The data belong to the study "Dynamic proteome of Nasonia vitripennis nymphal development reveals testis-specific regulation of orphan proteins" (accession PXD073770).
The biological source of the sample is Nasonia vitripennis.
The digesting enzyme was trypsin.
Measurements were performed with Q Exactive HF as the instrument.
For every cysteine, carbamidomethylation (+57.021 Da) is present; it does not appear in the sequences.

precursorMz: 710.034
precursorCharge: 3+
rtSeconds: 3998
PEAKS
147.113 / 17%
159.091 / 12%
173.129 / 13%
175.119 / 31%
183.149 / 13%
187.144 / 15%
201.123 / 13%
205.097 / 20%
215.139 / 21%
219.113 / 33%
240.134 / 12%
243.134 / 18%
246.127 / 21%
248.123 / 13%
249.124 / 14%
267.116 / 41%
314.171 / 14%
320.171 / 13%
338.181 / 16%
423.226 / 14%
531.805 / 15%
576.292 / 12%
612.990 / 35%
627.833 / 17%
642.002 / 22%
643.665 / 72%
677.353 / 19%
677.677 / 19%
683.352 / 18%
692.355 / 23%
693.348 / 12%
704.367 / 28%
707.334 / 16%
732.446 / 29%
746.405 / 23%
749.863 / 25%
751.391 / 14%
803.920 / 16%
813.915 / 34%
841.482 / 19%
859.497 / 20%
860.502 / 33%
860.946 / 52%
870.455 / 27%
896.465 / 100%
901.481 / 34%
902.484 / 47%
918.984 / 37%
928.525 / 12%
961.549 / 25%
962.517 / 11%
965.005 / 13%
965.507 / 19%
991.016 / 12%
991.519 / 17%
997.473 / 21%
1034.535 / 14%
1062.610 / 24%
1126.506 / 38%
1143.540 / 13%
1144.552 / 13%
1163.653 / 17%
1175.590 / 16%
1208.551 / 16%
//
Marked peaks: 175.119 -> y1 +R, 870.455 -> y7, 627.833 -> y10^2 +DRI, 692.355 -> y11^2 +E, 749.863 -> y12^2 +D, 813.915 -> y13^2 +K, 918.984 -> y15^2 +PL, 612.990 -> y15^3, 642.002 -> y16^3 +S, 991.016 -> y17^2 +G, 205.097 -> b2 +FG, 683.352 -> y11-H2O^2, 991.519 -> y17^2 13C
Sequences that fit:
- FGSPLKDEDRIFTNLYGR	99%
Elemental formula: C96H146N26O29
Explained intensity: 22%
From protein: NADH dehydrogenase [ubiquinone] flavoprotein 1, mitochondrial (100122492, A0A7M6UM57)
Position in protein: 41-58
Measured neutral mass: 2127.080 Da